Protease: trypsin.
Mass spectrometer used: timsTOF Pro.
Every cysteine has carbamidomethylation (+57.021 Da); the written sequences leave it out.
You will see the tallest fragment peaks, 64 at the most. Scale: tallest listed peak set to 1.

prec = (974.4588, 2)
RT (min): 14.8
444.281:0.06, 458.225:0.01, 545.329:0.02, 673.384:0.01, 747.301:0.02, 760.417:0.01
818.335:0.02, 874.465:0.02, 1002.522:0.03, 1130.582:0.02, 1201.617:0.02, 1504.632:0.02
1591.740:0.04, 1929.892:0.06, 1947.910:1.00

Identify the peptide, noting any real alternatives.
#1 AGEVTCEAQQNSQTPVTK - near certain

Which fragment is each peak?
444.281 y4, 545.329 y5, 673.384 y6, 760.417 y7, 874.465 y8, 1002.522 y9, 1130.582 y10, 1201.617 y11, 1591.740 y14, 458.225 b5, 747.301 b7, 818.335 b8, 1504.632 b14, 1947.910 parent

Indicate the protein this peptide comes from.
Ig-like domain-containing protein (A0A8C7VF19, Oncorhynchus mykiss), residues 107 to 124 (shared; other genes: 14).

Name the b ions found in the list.
b5, b7, b8 and b14.

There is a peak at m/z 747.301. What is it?
The peak at m/z 747.301 is b7: the first 7 residues (AGEVTCE), charge 1+.

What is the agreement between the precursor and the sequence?
The computed m/z is 974.4575; the error is therefore +1.4 ppm.